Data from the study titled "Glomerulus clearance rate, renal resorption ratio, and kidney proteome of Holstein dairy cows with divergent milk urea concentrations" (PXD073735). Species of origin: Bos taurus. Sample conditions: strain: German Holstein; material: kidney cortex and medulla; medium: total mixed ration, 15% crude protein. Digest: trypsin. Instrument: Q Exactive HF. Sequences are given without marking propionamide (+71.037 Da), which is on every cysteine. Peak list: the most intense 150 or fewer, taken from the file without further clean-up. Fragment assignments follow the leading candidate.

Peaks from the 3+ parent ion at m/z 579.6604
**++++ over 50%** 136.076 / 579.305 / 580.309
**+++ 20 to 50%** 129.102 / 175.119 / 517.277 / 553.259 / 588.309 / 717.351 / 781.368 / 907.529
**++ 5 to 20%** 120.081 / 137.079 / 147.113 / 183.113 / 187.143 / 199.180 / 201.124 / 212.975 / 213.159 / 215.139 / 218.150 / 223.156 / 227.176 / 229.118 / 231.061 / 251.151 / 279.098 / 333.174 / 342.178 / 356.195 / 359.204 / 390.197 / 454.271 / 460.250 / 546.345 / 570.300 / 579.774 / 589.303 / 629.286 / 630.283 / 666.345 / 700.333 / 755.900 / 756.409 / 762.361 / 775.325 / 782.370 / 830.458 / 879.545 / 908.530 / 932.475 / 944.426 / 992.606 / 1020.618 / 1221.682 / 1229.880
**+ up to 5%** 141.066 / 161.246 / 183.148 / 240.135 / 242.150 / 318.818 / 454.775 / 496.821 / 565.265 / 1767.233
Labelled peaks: y1 +R at 175.119; y3 +PS at 359.204; y4 +T at 460.250; y5 +G at 517.277; y6 +A at 588.309; y7 +E at 717.351; y15^2 at 755.900; b2 +LL at 227.176; b9 at 907.529; b9^2 at 454.271; b10 +L at 1020.618; y3-NH3 at 342.178; y6-H2O at 570.300; y7-NH3 at 700.333; a2 at 199.180; a9 at 879.545; int(GAL) at 242.150; b9^2 M+1 at 454.775; b9 M+1 at 908.530
Rank 1: LLLRPGEGALEAGTPSR
Confidence in the match: 0.99
Other contenders: nothing close
Modifications: none | Mass error: +0.7 ppm | Explained intensity: 29% | From protein: TNF receptor-associated factor (TRAF2, E1B9D9) | Protein's organism: Bos taurus | Observed mass: 1735.959 Da